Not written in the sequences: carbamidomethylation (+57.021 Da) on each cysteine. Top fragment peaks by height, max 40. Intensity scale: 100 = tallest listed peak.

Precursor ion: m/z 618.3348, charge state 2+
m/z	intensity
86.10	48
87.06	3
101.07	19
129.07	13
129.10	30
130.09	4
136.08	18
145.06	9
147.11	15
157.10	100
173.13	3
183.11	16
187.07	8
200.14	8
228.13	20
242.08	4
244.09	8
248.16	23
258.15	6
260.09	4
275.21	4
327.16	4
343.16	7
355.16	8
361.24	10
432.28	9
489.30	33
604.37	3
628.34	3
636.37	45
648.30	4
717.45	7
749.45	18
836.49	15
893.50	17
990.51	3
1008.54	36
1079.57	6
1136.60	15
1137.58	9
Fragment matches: y1 = 147.11, y2 = 248.16, y3 = 361.24, y4 = 432.28, y5 = 489.30, y6 = 636.37, y7 = 749.45, y8 = 836.49, y9 = 893.50, y10 = 1008.54, y11 = 1079.57, y12 = 1136.60, b2 = 157.10, b3 = 228.13, b4 = 343.16, y1-17 = 130.09, a2 = 129.10, a3 = 200.14, GA-28 internal = 101.07, GA internal = 129.07, GS internal = 145.06, AN(+0.98) internal = 187.07, N(+0.98)GS-18 internal = 242.08, GAN(+0.98) internal = 244.09, GSL internal = 258.15, N(+0.98)GS internal = 260.09, immonium L/I = 86.10
Proposed sequence: VGAN(+0.98)GSLFGAITK
Match confidence: 0.99
Not ruled out: none in contention
Theoretical neutral mass: 1234.6558 Da; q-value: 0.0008; Protein: Large ribosomal subunit protein bL9 (rplI, P56035); Neutral mass: 1234.655 Da

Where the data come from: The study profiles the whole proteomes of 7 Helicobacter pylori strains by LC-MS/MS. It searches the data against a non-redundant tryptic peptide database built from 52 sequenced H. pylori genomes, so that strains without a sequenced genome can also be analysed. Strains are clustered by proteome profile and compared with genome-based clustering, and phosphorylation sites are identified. The sample: organism: Helicobacter pylori. The proteins underwent trypsin digestion.